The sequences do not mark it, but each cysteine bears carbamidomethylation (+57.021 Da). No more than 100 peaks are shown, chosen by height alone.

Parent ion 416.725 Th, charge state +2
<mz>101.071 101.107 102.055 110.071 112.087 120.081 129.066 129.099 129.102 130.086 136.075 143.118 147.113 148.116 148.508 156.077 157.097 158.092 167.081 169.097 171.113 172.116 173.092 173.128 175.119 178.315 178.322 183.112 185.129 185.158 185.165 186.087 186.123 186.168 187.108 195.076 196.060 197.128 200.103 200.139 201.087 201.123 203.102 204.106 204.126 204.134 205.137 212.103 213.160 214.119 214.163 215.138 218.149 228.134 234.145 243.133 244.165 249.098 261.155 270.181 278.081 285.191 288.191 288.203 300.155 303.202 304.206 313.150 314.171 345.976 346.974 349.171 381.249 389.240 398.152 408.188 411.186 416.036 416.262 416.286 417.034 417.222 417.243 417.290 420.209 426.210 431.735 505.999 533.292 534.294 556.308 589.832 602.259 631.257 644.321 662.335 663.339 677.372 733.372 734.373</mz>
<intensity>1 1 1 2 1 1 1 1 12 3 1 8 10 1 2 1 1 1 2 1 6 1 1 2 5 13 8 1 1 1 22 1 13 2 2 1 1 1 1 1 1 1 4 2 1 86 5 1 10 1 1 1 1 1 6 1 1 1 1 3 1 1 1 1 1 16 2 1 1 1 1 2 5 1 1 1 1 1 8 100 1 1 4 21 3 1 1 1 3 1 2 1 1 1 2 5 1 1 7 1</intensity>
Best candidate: VAELADSK, secure
PTMs: none
Calculated mass: 831.4338 Da
Matched intensity: 16%
Backbone bonds with an ion: 7 of 7
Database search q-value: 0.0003
Measured neutral mass: 831.435 Da
Fragment annotation: immonium K (101.107), immonium E (102.055), y1-H2O (129.102), y1-NH3 (130.086), a2 (143.118), y1 (147.113), y1+i (148.116), b2 (171.113), b2+i (172.116), y2 (234.145), b3 (300.155), y3 (349.171), y4 (420.209), y5 (533.292), y5+i (534.294), y6-H2O (644.321), y6 (662.335), y6+i (663.339), y7 (733.372), y7+i (734.373)

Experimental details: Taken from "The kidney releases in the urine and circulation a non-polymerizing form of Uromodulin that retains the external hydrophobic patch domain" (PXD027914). Peptides were generated by digestion with trypsin. Ions fragmented via HCD.